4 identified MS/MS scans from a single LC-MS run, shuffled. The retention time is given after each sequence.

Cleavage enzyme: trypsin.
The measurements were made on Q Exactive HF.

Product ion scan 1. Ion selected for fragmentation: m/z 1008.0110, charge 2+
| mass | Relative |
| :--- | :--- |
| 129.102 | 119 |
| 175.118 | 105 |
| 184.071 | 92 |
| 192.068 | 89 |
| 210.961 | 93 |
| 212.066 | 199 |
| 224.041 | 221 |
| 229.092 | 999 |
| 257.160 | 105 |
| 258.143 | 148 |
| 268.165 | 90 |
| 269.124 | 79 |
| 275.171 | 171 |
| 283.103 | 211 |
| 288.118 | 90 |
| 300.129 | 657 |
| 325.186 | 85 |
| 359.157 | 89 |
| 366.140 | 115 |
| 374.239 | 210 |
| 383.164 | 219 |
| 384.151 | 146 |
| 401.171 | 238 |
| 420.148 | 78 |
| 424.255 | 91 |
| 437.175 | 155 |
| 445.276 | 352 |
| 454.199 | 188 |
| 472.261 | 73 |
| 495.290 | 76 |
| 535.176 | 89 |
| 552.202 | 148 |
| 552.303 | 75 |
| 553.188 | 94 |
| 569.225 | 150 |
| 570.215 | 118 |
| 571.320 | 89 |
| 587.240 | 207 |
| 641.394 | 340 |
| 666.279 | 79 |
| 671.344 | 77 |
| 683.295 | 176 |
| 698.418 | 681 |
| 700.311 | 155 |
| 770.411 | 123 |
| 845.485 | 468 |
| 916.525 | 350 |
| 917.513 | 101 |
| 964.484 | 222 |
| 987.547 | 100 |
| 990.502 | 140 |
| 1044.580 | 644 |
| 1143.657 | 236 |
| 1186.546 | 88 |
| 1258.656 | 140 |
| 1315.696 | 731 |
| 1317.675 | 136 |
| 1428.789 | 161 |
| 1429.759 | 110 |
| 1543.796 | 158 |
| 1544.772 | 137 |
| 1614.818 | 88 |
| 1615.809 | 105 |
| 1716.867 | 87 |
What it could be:
* NNATADIGDVGAAFGPVAVQK (near certain, 99%)
Explained peaks: 275.171 is y2 +QK | 374.239 is y3 +V | 445.276 is y4 +A | 641.394 is y6 +PV | 698.418 is y7 +G | 845.485 is y8 +F | 916.525 is y9 +A | 1044.580 is y11 +GA | 1143.657 is y12 +V | 1315.696 is y14 +GD | 1428.789 is y15 +I | 1543.796 is y16 +D | 229.092 is b2 +NN | 300.129 is b3 +A | 587.240 is b6 +TAD | 129.102 is y1-H2O | 257.160 is y2-H2O | 258.143 is y2-NH3 | 212.066 is b2-NH3 | 283.103 is b3-NH3 | 383.164 is b4-H2O | 384.151 is b4-NH3 | 454.199 is b5-H2O | 569.225 is b6-H2O | 570.215 is b6-NH3 | 683.295 is b7-NH3 | 268.165 is internal-PVA | 288.118 is internal-TAD | 325.186 is internal-GPVA | 359.157 is internal-ATAD | 495.290 is internal-PVAVQ
Recorded at 44.5 min

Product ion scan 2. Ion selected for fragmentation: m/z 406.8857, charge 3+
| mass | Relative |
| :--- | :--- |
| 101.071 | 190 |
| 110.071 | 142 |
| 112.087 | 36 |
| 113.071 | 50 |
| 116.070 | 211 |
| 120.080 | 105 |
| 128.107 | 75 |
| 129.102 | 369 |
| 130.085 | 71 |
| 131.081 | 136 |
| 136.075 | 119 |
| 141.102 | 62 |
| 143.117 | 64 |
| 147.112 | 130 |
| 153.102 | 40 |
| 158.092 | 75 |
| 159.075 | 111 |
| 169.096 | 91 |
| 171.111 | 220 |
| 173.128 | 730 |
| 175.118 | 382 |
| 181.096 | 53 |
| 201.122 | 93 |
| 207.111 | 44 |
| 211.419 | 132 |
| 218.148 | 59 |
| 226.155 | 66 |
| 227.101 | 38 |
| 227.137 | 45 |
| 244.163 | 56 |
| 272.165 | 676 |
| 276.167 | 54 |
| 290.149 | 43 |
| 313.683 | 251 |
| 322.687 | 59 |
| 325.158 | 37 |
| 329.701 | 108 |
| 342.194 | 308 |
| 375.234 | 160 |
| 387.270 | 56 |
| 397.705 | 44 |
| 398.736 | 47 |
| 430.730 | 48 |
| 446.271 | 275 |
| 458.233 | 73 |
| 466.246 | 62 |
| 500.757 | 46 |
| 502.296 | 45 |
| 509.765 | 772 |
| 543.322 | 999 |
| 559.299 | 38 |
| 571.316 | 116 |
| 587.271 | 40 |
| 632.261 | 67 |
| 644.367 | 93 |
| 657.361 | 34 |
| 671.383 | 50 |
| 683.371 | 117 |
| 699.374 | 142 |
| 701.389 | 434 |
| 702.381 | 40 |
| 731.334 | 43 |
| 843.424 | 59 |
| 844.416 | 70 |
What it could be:
* TVSASDRDVLR (near certain, 99%)
Explained peaks: 175.118 is y1 +R | 387.270 is y3 +VL | 502.296 is y4 +D | 329.701 is y5²⁺ +R | 430.730 is y7²⁺ +SD | 466.246 is y8²⁺ +A | 509.765 is y9²⁺ +S | 559.299 is y10²⁺ +V | 201.122 is b2 +TV | 158.092 is y1-NH3 | 843.424 is y7-NH3 | 500.757 is y9-H2O²⁺ | 173.128 is a2 | 112.087 is imm(R-NH3)
Recorded at 21.1 min

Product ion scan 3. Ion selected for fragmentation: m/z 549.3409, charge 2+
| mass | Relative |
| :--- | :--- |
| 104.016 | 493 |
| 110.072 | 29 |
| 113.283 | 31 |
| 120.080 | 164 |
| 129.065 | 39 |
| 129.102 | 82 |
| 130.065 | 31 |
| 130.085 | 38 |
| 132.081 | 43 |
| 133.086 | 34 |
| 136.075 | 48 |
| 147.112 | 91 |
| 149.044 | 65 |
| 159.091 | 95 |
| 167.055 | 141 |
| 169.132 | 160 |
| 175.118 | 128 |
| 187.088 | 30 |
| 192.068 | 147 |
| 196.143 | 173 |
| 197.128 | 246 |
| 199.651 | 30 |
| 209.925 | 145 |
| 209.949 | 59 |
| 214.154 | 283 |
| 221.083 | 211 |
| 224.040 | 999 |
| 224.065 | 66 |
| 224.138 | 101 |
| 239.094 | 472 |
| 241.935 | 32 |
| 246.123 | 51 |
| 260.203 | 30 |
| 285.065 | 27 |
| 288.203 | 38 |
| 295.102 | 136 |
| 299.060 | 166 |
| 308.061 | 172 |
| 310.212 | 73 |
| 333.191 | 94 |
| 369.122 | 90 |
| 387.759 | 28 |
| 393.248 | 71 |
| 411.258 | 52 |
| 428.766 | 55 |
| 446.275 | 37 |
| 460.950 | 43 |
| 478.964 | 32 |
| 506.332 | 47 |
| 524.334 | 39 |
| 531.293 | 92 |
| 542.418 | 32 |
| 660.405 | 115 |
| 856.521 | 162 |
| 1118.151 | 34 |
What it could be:
* QLPVLTLWK (near certain, 99%)
Explained peaks: 147.112 is y1 +K | 333.191 is y2 +W | 446.275 is y3 +L | 660.405 is y5 +LT | 856.521 is y7 +PV | 428.766 is y7²⁺ | 129.102 is y1-H2O | 130.085 is y1-NH3 | 224.138 is b2-H2O | 214.154 is a2 | 159.091 is imm(W)
Recorded at 53.8 min

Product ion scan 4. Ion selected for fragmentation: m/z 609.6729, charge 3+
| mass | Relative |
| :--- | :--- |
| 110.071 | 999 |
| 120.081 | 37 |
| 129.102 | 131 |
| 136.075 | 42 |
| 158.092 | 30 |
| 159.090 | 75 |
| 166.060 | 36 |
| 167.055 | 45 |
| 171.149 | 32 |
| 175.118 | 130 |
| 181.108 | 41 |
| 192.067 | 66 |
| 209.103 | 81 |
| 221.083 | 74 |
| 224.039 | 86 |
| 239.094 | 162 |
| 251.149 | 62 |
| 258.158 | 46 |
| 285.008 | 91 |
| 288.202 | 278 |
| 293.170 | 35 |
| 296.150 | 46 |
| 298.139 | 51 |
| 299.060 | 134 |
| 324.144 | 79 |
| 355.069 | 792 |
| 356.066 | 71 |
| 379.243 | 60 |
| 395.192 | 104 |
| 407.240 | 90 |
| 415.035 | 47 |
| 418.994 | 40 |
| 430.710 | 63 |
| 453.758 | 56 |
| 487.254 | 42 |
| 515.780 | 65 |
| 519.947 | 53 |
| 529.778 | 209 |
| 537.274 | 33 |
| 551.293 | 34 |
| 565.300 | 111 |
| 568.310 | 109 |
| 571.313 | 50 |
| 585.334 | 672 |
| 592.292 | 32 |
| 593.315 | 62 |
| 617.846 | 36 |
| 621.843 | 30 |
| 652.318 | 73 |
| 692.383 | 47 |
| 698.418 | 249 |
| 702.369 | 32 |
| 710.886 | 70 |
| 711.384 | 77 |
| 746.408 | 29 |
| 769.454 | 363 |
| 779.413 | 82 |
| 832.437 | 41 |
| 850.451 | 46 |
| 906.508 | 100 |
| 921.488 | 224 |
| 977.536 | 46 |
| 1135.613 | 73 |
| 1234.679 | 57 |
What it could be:
* GVIHWVSAAHALPAEIR (near certain, 99%)
Explained peaks: 175.118 is y1 +R | 288.202 is y2 +I | 585.334 is y5 +PAE | 293.170 is y5²⁺ | 698.418 is y6 +L | 769.454 is y7 +A | 906.508 is y8 +H | 453.758 is y8²⁺ | 977.536 is y9 +A | 1135.613 is y11 +SA | 568.310 is y11²⁺ | 1234.679 is y12 +V | 617.846 is y12²⁺ | 710.886 is y13²⁺ +W | 519.947 is y14³⁺ +H | 407.240 is b4 | 593.315 is b5 +W | 692.383 is b6 +V | 779.413 is b7 +S | 850.451 is b8 +A | 921.488 is b9 +A | 529.778 is b10²⁺ +H | 565.300 is b11²⁺ +A | 621.843 is b12²⁺ +L | 158.092 is y1-NH3 | 702.369 is y13-NH3²⁺ | 832.437 is b8-H2O | 129.102 is a2 | 379.243 is a4 | 181.108 is internal-AH-CO | 209.103 is internal-AH | 251.149 is internal-IH | 296.150 is internal-HW-CO | 298.139 is internal-PAE | 324.144 is internal-HW | 110.071 is imm(H) | 159.090 is imm(W) | 711.384 is y13²⁺ isotope
Recorded at 39.1 min